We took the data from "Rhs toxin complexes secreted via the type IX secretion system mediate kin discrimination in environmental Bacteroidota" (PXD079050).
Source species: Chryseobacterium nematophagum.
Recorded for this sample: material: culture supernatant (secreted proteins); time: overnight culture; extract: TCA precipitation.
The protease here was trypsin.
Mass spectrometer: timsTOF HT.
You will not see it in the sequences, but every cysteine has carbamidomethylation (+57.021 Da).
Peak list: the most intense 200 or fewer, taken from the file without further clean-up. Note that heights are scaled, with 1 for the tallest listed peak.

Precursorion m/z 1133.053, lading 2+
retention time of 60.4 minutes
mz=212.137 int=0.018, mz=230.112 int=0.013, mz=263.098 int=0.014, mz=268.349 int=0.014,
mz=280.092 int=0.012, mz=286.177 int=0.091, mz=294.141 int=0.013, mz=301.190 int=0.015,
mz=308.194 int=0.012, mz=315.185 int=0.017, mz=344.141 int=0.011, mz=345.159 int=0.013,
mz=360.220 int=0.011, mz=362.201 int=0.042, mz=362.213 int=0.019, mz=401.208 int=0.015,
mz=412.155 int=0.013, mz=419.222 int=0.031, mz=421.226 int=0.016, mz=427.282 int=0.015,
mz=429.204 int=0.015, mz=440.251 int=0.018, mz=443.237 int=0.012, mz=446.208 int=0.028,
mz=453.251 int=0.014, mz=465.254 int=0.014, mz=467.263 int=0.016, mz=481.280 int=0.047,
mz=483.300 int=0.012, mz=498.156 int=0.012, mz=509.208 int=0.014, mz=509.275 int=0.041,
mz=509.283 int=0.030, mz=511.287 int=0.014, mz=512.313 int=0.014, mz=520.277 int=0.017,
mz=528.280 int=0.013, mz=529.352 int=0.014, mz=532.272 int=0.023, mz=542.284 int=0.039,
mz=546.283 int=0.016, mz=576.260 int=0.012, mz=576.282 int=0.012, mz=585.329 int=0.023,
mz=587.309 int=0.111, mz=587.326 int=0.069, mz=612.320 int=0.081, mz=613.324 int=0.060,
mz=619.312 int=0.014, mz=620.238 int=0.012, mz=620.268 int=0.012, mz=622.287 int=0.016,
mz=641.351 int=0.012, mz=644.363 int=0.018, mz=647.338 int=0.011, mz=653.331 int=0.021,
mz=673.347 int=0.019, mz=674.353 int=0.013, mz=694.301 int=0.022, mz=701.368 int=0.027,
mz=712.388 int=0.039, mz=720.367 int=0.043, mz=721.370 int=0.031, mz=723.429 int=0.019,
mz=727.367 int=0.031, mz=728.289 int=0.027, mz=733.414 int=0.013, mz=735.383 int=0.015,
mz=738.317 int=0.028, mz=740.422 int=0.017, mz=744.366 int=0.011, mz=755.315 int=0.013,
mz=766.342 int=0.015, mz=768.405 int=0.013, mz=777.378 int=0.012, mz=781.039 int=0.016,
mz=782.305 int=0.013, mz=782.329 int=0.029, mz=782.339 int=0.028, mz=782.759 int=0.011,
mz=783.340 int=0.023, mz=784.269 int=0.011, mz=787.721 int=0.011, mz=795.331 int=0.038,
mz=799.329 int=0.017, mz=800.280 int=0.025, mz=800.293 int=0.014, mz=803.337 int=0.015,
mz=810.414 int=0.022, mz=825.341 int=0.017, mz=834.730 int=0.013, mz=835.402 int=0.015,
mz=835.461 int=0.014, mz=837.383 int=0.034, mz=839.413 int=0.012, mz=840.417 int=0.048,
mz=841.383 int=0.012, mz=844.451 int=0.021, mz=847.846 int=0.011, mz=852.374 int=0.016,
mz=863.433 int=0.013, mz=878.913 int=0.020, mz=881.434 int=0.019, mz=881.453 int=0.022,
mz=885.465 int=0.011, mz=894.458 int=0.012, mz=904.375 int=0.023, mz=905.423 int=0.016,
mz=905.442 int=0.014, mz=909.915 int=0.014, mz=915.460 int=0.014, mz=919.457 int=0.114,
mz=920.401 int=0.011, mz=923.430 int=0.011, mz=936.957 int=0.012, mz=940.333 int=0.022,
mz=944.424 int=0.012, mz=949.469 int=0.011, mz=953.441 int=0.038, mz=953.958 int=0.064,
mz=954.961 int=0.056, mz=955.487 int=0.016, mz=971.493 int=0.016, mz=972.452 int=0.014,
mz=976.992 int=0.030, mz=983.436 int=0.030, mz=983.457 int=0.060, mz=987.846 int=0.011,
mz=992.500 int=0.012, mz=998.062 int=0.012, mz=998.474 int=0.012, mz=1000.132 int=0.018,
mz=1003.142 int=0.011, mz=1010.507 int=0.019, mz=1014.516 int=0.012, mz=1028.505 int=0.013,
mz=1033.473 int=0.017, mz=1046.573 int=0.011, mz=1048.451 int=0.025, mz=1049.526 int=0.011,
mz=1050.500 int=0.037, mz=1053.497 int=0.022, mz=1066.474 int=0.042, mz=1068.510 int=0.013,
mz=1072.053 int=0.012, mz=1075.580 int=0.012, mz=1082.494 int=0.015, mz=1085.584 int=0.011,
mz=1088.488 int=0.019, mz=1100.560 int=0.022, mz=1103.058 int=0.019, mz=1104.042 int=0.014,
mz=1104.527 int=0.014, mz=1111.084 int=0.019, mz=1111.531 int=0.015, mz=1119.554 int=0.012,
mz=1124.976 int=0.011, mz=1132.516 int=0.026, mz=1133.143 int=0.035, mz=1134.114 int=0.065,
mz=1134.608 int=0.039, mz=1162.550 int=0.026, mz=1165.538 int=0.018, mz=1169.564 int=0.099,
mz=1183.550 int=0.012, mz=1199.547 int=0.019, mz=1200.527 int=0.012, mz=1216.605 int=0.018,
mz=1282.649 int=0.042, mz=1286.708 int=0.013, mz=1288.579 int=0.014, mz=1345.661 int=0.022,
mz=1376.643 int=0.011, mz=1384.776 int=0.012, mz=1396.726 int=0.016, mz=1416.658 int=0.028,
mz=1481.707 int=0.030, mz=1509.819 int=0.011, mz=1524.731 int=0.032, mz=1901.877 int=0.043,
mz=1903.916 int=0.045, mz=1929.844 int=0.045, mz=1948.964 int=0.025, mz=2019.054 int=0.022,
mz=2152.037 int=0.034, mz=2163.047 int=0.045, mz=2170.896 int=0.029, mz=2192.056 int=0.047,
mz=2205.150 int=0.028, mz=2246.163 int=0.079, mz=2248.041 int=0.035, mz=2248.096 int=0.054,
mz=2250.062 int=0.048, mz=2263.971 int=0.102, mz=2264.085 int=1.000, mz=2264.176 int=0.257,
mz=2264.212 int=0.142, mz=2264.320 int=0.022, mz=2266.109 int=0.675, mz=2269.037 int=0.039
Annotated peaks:
  362.201 y3
  419.222 y4
  587.309 y6
  701.368 y7
  919.457 y9
  1169.564 y11
  1282.649 y12
  728.289 b6
  799.329 b7
  983.457 b9
  1183.550 b11
  1903.916 b18
  576.282 y11-H2O 2+
  1050.500 y20-H2O 2+
  345.159 b3-H2O
  782.305 b7-NH3
  1165.538 b11-H2O
Proposed peptide: FSQSDYAALLSYAFNPAGNTK (confidence 0.90)
Monoisotopic mass: 2264.0750 Da
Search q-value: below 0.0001
From protein: PorV/PorQ family protein (D1631_04900, A0A3M7LFF3)
Protein's organism: Chryseobacterium nematophagum
Precursor neutral mass: 2264.091 Da
Order not fixed by the main ion series: F1-Y6, A8-L9, A13-F14, P16-A17, N19-K21